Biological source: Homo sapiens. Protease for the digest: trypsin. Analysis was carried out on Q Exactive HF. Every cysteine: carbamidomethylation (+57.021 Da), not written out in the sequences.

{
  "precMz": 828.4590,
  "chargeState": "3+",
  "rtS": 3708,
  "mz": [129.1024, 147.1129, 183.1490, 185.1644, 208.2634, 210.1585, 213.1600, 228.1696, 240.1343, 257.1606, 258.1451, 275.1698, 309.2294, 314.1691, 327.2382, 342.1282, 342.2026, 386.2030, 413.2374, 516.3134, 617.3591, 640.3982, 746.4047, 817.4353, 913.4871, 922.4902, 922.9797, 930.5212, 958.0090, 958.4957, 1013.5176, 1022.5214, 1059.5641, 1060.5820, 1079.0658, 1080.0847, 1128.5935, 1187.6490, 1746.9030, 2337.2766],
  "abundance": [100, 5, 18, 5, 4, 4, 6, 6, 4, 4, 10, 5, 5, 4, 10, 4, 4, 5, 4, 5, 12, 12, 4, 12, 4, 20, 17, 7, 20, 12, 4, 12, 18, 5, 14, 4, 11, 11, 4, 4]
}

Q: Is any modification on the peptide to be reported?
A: No modification to report.

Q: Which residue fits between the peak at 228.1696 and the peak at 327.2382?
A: The two peaks differ by 99.0686; this matches valine (V), residue mass 99.0684.

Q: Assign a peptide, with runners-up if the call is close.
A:
  KVVLEAPDETTLKELAETLQQK (99%)

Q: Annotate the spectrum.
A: 147.1129: y1, 275.1698: y2, 516.3134: y4, 617.3591: y5, 746.4047: y6, 817.4353: y7, 930.5212: y8, 1059.5641: y9, 1187.6490: y10, 1746.9030: y15, 922.4902: y16++, 958.0090: y17++, 1022.5214: y18++, 1079.0658: y19++, 1128.5935: y20++, 228.1696: b2, 327.2382: b3, 640.3982: b6, 2337.2766: b21, 129.1024: y1-H2O, 257.1606: y2-H2O, 258.1451: y2-NH3, 386.2030: y3-NH3, 913.4871: y8-NH3, 1013.5176: y18-H2O++, 210.1585: b2-H2O, 309.2294: b3-H2O, 185.1644: int(VL-CO), 213.1600: int(VL), 314.1691: int(LEA), 342.1282: int(PDE), 342.2026: int(VLE), 413.2374: int(VLEA)

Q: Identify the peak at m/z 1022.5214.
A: m/z 1022.5214 represents y18++, namely the last 18 residues (EAPDETTLKELAETLQQK), charge 2+.

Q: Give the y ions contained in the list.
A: y1, y2, y4, y5, y6, y7, y8, y9, y10, y15, y16, y17, y18, y19 and y20.

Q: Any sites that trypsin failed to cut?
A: Yes, 2; the enzyme did not cut after K1 and K13.